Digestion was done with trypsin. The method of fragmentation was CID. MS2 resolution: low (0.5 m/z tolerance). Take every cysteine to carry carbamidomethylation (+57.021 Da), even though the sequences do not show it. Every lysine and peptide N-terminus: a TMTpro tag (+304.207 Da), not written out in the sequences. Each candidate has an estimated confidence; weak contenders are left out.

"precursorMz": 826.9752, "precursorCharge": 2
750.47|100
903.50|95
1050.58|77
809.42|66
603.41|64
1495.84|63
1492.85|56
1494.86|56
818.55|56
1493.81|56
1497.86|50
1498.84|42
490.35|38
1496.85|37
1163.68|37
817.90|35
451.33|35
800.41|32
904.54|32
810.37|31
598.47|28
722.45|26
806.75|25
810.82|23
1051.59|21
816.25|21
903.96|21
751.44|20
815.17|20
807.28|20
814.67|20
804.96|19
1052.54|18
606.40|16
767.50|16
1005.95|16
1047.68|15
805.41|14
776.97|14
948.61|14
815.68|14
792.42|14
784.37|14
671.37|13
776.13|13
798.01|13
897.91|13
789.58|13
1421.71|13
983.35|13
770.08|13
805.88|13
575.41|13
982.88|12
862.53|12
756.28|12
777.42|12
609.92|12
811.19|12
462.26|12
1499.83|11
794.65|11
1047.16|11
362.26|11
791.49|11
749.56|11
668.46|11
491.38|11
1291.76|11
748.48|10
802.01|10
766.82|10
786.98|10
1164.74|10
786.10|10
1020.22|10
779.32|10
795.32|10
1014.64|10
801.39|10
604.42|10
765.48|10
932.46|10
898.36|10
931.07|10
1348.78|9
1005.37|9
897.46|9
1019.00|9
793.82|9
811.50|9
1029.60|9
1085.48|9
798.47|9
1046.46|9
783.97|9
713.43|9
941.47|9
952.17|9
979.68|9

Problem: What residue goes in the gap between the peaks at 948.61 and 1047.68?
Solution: With a residue mass of 99.07, valine (V) matches the gap of 99.07.

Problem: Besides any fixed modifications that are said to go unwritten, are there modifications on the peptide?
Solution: No, there is none to report.

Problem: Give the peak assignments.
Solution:
ion	m/z
y5	606.40
y8	903.50
y9	1050.58
y10	1163.68
y11	1291.76
b1	362.26
b2	490.35
b3	603.41
b4	750.47
b6	948.61
b7	1047.68
b7-H2O	1029.60
a2	462.26
a3	575.41
a4	722.45
precursor-H2O^2+	817.90
b2 isotope	491.38
b3 isotope	604.42
b4 isotope	751.44
y9 isotope	1051.59
y10 isotope	1164.74

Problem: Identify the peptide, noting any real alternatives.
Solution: GQIFPTVNGLFR
Conf.: very high, 99%
Alternative assignments: -

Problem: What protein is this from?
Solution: Transcription elongation factor SPT6 (SUPT6H, Q7KZ85), residues 1498 to 1509.

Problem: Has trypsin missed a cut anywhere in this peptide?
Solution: None were missed.

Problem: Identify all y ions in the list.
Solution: y5, y8, y9, y10 and y11.